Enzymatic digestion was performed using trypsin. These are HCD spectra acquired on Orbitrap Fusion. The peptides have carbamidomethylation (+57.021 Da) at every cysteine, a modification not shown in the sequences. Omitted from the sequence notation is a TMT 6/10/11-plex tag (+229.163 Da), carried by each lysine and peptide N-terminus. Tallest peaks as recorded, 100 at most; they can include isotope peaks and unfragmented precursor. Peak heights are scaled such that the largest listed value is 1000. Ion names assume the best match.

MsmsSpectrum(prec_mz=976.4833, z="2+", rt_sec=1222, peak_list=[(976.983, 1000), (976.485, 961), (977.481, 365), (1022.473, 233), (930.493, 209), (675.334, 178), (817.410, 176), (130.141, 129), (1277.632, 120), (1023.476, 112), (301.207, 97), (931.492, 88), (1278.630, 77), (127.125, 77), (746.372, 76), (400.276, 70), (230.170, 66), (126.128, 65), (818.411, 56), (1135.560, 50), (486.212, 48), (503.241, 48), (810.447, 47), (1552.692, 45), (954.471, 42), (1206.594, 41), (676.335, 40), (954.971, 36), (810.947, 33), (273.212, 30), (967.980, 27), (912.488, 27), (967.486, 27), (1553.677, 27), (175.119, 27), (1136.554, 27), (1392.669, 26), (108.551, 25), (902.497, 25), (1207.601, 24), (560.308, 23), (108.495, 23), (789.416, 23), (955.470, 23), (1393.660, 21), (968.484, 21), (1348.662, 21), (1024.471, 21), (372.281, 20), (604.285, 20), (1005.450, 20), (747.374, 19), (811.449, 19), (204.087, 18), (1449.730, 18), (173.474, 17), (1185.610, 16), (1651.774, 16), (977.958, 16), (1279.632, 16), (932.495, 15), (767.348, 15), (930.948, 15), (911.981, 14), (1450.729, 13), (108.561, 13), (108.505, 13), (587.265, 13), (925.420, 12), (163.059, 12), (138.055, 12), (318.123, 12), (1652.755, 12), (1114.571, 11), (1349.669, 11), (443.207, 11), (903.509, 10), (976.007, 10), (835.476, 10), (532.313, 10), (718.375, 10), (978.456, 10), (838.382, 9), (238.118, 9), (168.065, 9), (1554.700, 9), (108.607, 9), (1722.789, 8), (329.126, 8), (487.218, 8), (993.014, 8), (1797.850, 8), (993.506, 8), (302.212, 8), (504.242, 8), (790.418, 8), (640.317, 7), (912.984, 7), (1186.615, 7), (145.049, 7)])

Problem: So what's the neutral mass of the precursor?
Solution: It comes to 1950.952 Da, via (m/z − 1.00728) × 2.

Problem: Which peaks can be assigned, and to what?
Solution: 175.119 (y1 +R), 503.241 (y4 +PAC), 604.285 (y5 +T), 767.348 (y6 +Y), 838.382 (y7 +A), 925.420 (y8 +S), 1022.473 (y9 +P), 1135.560 (y10 +L), 1206.594 (y11 +A), 1277.632 (y12 +A), 1392.669 (y13 +D), 1552.692 (y14 +C), 1651.774 (y15 +V), 301.207 (b1 +A), 400.276 (b2 +V), 560.308 (b3 +C), 675.334 (b4 +D), 746.372 (b5 +A), 817.410 (b6 +A), 930.493 (b7 +L), 1114.571 (b9 +PS), 1185.610 (b10 +A), 1348.662 (b11 +Y), 1449.730 (b12 +T), 318.123 (y2-NH3), 486.212 (y4-NH3), 587.265 (y5-NH3), 1005.450 (y9-NH3), 912.488 (b7-H2O), 273.212 (a1), 372.281 (a2), 532.313 (a3), 718.375 (a5), 789.416 (a6), 902.497 (a7), 967.486 (p-H2O++), 976.485 (p++), 329.126 (internal-PAC), 230.170 (intact tag), 126.128 (reporter ion), 127.125 (reporter ion), 130.141 (reporter ion), 302.212 (b1 isotope), 487.218 (y4-NH3 isotope), 504.242 (y4 isotope), 676.335 (b4 isotope), 747.374 (b5 isotope), 790.418 (a6 isotope), 818.411 (b6 isotope), 903.509 (a7 isotope), 931.492 (b7 isotope), 932.495 (b7 2nd isotope), 967.980 (p-H2O++ isotope), 968.484 (p-H2O++ 2nd isotope), 976.983 (p++ isotope), 977.481 (p++ 2nd isotope), 1023.476 (y9 isotope), 1024.471 (y9 2nd isotope), 1136.554 (y10 isotope), 1186.615 (b10 isotope), 1207.601 (y11 isotope), 1278.630 (y12 isotope), 1279.632 (y12 2nd isotope), 1349.669 (b11 isotope), 1450.729 (b12 isotope)

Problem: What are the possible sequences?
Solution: AVCDAALPSAYTPACR (prob. 99%)

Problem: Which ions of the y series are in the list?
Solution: y1, y4, y5, y6, y7, y8, y9, y10, y11, y12, y13, y14 and y15.

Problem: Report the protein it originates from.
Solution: Saposin B-type domain-containing protein (CHLRE_05g235700v5, A8J8E3), residues 350 to 365.